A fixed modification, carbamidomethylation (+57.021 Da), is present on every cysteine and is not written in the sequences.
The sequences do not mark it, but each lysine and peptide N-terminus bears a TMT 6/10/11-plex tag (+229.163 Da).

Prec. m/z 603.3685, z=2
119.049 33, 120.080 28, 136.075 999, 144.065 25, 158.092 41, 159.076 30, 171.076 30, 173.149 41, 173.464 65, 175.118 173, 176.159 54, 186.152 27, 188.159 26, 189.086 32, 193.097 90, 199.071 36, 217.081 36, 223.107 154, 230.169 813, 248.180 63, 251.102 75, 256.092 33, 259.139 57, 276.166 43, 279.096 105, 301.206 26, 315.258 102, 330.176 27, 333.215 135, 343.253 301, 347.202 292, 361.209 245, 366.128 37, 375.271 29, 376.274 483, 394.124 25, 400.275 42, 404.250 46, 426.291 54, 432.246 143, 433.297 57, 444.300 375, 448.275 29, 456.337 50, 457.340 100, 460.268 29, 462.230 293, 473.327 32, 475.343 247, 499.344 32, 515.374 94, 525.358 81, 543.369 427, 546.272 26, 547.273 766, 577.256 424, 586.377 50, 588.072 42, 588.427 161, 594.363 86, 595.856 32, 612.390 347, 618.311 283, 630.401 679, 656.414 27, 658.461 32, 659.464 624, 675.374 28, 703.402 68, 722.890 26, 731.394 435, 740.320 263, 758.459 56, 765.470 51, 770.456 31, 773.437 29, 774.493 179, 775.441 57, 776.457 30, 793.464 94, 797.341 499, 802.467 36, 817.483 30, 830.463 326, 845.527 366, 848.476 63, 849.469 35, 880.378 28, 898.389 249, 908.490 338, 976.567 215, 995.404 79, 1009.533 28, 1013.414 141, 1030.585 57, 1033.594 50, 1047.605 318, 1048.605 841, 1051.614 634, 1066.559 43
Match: MADALVK 99%
Mods: only the fixed ones; Chemical formula: C48[13C]8H98N10[15N]2O14S; Calculated monoisotopic mass: 1204.7255 Da; Precursor error: -2.6 ppm; Bond coverage: 6 of 6; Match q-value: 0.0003; From protein: YEATS domain-containing protein (CTHT_0026540, G0S6K5); Taxon: Chaetomium thermophilum
Explained peaks:
230.169  intact tag
547.273  b3
659.464  y4
376.274  y1
731.394  b5
845.527  y6
830.463  b6
618.311  b4
475.343  y2
361.209  b1
774.493  y5
588.427  y3
432.246  b2
333.215  a1
594.363  precursor-H2O++
703.402  a5
404.250  a2
802.467  a6

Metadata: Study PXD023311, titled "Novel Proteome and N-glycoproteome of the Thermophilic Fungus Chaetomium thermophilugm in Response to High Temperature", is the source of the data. Species sampled: Thermochaetoides thermophila. Sample details: strain: CGMCC 3.17990; material: mycelium; medium: CCM medium; time: 3 days growth; temperature: 30, 50 and 55 °C mixed in one TMT set; fraction: 8. Digestion: trypsin. For these measurements the instrument was Q Exactive Plus and fragmentation was done by HCD.